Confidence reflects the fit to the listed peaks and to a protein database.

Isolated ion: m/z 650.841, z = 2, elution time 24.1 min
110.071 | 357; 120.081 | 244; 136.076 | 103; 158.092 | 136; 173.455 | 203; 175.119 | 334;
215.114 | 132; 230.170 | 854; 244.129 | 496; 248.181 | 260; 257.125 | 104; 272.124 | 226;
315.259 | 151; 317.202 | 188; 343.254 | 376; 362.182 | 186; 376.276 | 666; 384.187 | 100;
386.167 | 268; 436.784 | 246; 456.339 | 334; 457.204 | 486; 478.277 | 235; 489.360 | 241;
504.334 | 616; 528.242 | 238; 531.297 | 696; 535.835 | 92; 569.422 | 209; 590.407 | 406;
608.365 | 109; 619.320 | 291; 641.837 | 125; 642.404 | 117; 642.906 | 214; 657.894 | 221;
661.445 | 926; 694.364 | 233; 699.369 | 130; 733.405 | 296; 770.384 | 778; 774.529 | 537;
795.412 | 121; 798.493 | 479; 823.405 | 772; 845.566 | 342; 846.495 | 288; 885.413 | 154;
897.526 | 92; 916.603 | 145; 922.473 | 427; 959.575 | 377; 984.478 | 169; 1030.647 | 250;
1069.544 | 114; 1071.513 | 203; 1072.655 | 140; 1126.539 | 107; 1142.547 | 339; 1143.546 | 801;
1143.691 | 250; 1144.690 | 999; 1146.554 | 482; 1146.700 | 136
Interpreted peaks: 175.119 is y1, 478.277 is y4, 770.384 is y6, 885.413 is y7, 984.478 is y8, 317.202 is b1, 531.297 is b3, 694.364 is b4, 823.405 is b5, 922.473 is b6, 1069.544 is b7, 158.092 is y1-NH3, 215.114 is y2-NH3, 362.182 is y3-NH3, 795.412 is a5, 641.837 is precursor-H2O^2+, 120.081 is imm F, 136.076 is imm Y, 230.170 is whole tag
Peptide call: (tmt)-SVDYEVFGR
Chance of being right: 99%
Modified residues: a TMT 6/10/11-plex tag on the N-terminus
Elemental formula: C56[13C]4H90N13[15N]O18
Calculated monoisotopic mass: 1299.6662 Da
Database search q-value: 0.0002
Species: Homo sapiens
Precursor neutral mass: 1299.667 Da
Order not fixed by the main ion series: none

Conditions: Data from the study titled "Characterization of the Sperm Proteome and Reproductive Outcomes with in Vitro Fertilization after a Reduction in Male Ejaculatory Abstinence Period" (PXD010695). Organism(s): Homo sapiens. Experimental condition: material: sperm from semen; clinical group: normal. Digest: trypsin. Instrument: Orbitrap Fusion; fragmentation: HCD.